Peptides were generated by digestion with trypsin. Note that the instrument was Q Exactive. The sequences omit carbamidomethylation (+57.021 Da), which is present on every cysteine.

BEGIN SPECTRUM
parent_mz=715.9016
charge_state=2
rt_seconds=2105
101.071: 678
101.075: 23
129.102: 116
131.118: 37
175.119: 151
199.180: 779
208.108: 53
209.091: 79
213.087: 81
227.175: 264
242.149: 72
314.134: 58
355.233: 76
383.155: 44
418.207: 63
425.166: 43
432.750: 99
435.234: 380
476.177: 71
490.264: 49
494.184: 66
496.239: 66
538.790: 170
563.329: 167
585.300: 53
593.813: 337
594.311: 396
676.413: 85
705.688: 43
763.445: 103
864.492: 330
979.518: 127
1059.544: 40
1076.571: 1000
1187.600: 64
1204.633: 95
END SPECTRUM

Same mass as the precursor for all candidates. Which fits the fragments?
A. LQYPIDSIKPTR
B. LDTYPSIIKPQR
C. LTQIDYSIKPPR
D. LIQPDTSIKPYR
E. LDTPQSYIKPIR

The answer is LIQPDTSIKPYR, option D. Compare the matched b and y ions: 2 for A, 1 for B, 1 for C, 14 for D and 1 for E.

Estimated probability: 99%
Assigned peaks: 1076.571 (y9) | 199.180 (a2) | 101.071 (immonium Q) | 594.311 (y10-NH3^2+) | 435.234 (y3) | 593.813 (y10-H2O^2+) | 864.492 (y7) | 227.175 (b2) | 538.790 (y9^2+) | 563.329 (y4) | 175.119 (y1) | 979.518 (y8) | 763.445 (y6) | 432.750 (y7^2+) | 1204.633 (y10) | 676.413 (y5) | 213.087 (int(PD)) | 355.233 (b3) | 242.149 (int(IQ)) | 1187.600 (y10-NH3) | 418.207 (y3-NH3) | 314.134 (int(PDT)) | 490.264 (y8^2+) | 1059.544 (y9-NH3)